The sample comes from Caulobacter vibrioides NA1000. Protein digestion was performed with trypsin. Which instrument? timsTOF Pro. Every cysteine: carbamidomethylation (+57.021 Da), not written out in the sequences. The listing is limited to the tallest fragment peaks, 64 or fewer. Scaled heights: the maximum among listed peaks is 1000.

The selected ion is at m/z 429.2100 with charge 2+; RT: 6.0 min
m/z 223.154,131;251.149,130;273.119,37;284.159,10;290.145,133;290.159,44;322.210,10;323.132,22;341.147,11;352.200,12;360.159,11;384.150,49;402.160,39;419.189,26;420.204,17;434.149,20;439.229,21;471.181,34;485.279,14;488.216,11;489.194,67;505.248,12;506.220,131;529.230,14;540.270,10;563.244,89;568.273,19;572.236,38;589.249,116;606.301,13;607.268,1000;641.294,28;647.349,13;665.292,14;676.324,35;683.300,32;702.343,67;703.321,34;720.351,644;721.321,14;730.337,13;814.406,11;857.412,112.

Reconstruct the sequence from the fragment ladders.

A precursor at m/z 429.2100 with charge 2+ means a neutral mass of 856.405 Da.

y ladder from the C-terminus, baseline water + proton = 19.018:
y2 290.145: +271.127 = a gap that may be D + R (this step gives no order)
y3 419.189: +129.044 = E
y4 506.220: +87.031 = S
y5 607.268: +101.048 = T
y6 720.351: +113.083 = L/I
Interval from the last y ion to the full peptide (MH+): 137.06 = H

b series | from N-terminus | start H+ (1.007):
b2 251.149: +250.142 = a gap that may be H + L/I (this step gives no order)
b3 352.200: +101.051 = T
b4 439.229: +87.029 = S
b5 568.273: +129.044 = E
b6 683.300: +115.027 = D
From: last b ion; to: whole peptide (MH+ - H2O); difference: 156.10 = R

Record: peptide HLTSEDR, matched; mass 856.404 Da, calculated. These steps cannot tell L from I.

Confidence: very strong
Fragment matches: a(2)+ (223.154) | b(2)+ (251.149) | y(2)-NH3+ (273.119) | y(2)+ (290.145) | b(3)+ (352.200) | y(3)-NH3+ (402.160) | y(3)+ (419.189) | precursor-H2O++ (420.204) | b(4)+ (439.229) | y(4)-H2O+ (488.216) | y(4)-NH3+ (489.194) | y(4)+ (506.220) | b(5)+ (568.273) | y(5)-H2O+ (589.249) | y(5)+ (607.268) | b(6)-H2O+ (665.292) | b(6)+ (683.300) | y(6)-H2O+ (702.343) | y(6)-NH3+ (703.321) | y(6)+ (720.351) | precursor+ (857.412)